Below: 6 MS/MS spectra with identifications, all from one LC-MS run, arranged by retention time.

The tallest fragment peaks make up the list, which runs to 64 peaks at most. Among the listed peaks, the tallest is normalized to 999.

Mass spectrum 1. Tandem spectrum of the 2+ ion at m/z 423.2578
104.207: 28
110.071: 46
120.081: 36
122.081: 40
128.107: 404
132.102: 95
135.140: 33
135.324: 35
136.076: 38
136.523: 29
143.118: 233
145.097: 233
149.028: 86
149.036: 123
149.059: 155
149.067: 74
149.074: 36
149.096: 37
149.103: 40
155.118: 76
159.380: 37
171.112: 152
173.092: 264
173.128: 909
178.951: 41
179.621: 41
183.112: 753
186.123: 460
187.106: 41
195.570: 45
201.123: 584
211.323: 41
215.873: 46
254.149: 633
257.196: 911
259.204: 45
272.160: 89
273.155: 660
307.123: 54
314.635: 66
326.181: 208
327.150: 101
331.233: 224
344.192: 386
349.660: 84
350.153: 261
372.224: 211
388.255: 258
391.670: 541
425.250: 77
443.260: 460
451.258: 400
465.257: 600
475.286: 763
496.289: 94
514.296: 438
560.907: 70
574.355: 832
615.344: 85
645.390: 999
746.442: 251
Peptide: VTAVSGKAL [firm, 99%]
Modified residues: none
Molecular formula: C37H68N10O12
Precursor mass error: -0.9 ppm
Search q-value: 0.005
Annotated peaks: 132.102 (y1), 331.233 (y3), 388.255 (y4), 475.286 (y5), 574.355 (y6), 645.390 (y7), 746.442 (y8), 201.123 (b2), 272.160 (b3), 183.112 (b2-H2O), 254.149 (b3-H2O), 173.128 (a2), 143.118 (AV-CO internal), 145.097 (TA-CO internal), 171.112 (AV internal), 173.092 (TA internal), 186.123 (GK internal), 187.106 (VS internal), 273.155 (SGK internal), 344.192 (SGKA internal), 372.224 (VSGK internal)

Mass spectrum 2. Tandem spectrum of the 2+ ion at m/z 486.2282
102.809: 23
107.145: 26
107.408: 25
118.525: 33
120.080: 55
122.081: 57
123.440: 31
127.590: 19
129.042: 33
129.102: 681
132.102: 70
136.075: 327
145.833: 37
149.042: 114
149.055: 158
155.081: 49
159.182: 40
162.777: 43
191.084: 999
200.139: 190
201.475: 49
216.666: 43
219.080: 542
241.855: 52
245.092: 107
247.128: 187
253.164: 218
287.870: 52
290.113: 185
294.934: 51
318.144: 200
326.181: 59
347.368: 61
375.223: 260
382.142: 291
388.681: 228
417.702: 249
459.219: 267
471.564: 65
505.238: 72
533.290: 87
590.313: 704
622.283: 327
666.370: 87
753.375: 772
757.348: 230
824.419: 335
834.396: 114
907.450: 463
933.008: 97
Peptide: M[Oxidation]AYGSAKDL [firm, 99%]
Modified residues: oxidation on M1
Molecular formula: C41H66N10O15S
Precursor mass error: -1.2 ppm
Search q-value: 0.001
Annotated peaks: 132.102 (y1), 247.128 (y2), 375.223 (y3), 533.290 (y5), 590.313 (y6), 753.375 (y7), 824.419 (y8), 219.080 (b2), 382.142 (b3), 155.081 (b2-CH4SO), 318.144 (b3-CH4SO), 191.084 (a2), 200.139 (AK internal), 136.075 (imm Y)

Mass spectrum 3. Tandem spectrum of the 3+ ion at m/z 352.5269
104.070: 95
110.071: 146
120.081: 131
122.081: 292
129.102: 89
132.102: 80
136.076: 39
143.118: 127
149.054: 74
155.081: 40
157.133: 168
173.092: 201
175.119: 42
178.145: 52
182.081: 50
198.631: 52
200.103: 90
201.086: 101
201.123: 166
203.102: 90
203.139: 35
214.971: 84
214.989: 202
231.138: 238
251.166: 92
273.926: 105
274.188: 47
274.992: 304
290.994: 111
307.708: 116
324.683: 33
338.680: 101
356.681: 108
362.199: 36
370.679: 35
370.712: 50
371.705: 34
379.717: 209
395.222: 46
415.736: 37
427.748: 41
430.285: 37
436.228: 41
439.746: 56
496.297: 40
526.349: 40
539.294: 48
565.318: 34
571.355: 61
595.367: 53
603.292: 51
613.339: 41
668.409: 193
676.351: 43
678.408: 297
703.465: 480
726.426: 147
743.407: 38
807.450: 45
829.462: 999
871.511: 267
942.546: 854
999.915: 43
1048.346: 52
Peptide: IAEM[Oxidation]VRHAL [good, 90%]
Modified residues: oxidation on M4
Molecular formula: C45H78N14O13S
Precursor mass error: -0.5 ppm
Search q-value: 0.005
Annotated peaks: 132.102 (y1), 203.139 (y2), 496.297 (y4), 595.367 (y5), 371.705 (y6^2), 436.228 (y7^2), 678.408 (y6-CH4SO), 807.450 (y7-CH4SO), 157.133 (a2), 110.071 (imm H)

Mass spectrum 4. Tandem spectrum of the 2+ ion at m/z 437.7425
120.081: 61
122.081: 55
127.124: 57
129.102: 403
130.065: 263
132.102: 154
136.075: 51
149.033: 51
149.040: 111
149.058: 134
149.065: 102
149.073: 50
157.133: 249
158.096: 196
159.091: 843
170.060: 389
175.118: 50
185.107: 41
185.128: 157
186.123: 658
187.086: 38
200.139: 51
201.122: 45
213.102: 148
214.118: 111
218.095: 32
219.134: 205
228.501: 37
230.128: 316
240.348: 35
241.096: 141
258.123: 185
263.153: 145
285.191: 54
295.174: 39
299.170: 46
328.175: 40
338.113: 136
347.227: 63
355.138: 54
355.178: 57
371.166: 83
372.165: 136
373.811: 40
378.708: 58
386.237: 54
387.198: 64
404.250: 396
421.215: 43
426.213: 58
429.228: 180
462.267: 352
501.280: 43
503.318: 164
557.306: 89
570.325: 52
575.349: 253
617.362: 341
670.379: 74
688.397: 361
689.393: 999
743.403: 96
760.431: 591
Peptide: WANVGKSL [firm, 99%]
Modified residues: none
Molecular formula: C40H63N11O11
Precursor mass error: -0.5 ppm
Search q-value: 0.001
Annotated peaks: 132.102 (y1), 219.134 (y2), 347.227 (y3), 404.250 (y4), 503.318 (y5), 617.362 (y6), 688.397 (y7), 258.123 (b2), 372.165 (b3), 201.122 (y2-H2O), 386.237 (y4-H2O), 355.138 (b3-NH3), 230.128 (a2), 429.228 (precursor-NH3^2), 285.191 (VGK internal), 159.091 (imm W)

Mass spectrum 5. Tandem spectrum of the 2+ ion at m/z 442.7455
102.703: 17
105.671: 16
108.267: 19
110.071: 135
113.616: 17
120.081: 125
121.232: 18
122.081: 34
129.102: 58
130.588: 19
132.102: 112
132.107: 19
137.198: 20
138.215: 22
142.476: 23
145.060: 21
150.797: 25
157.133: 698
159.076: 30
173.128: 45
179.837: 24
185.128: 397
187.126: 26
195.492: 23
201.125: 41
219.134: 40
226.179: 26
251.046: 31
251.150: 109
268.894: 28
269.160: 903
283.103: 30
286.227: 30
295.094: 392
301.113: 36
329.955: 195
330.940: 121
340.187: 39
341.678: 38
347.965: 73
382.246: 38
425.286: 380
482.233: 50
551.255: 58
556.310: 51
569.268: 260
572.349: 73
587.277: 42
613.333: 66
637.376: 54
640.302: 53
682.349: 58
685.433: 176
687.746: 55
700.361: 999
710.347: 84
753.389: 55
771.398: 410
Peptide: LASGSSIHL [firm, 99%]
Modified residues: none
Molecular formula: C38H65N11O13
Precursor mass error: +0.1 ppm
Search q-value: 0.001
Annotated peaks: 132.102 (y1), 269.160 (y2), 382.246 (y3), 556.310 (y5), 613.333 (y6), 700.361 (y7), 771.398 (y8), 185.128 (b2), 753.389 (b8), 251.150 (y2-H2O), 682.349 (y7-H2O), 341.678 (y7-H2O^2), 157.133 (a2), 145.060 (SG internal), 159.076 (AS internal), 173.128 (SI-CO internal), 201.125 (SI internal), 110.071 (imm H)

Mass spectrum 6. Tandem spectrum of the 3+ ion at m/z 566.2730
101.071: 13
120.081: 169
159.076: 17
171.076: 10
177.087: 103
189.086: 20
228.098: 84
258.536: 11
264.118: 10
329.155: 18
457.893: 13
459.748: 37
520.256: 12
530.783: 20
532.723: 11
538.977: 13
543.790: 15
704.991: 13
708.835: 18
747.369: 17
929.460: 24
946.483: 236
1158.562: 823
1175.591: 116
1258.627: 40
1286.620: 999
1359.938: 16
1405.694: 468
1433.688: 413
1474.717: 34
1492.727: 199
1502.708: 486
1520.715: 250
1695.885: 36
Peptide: GRDLNRSFPDQFSTG [good, 90%]
Modified residues: none
Molecular formula: C72H109N23O25
Precursor mass error: +0.4 ppm
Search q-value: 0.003
Annotated peaks: 177.087 (y2), 264.118 (y3), 329.155 (b3), 946.483 (b8), 1158.562 (b10), 1286.620 (b11), 1433.688 (b12), 1520.715 (b13), 159.076 (y2-H2O), 929.460 (b8-NH3), 708.835 (b12-NH3^2), 1502.708 (b13-H2O), 1258.627 (a11), 1405.694 (a12), 1492.727 (a13), 171.076 (ST-H2O internal), 189.086 (ST internal), 101.071 (imm Q), 120.081 (imm F)

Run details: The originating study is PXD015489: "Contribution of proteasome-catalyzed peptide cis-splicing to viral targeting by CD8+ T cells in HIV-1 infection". organism=Homo sapiens. The study asks whether proteasome-catalyzed peptide cis-splicing generates HLA class I-bound HIV-1 epitopes on infected cells. HLA-I peptides were immunoprecipitated from HIV-1-infected and uninfected human cell lines (C8166 T cells and CD4.221 single HLA allele transfectants) and sequenced de novo by LC-MS/MS to find spliced viral peptides. Experimental condition: strain: CD4.221 HLA-C*03:03 transfectant; material: B cell line cells; treatment: HIV-1 NL4-3 infection; extract: HLA class I-bound peptides (W6/32 immunoprecipitation). The experiment did not involve protease digestion of the sample. The mass spectrometer was Orbitrap Fusion Lumos.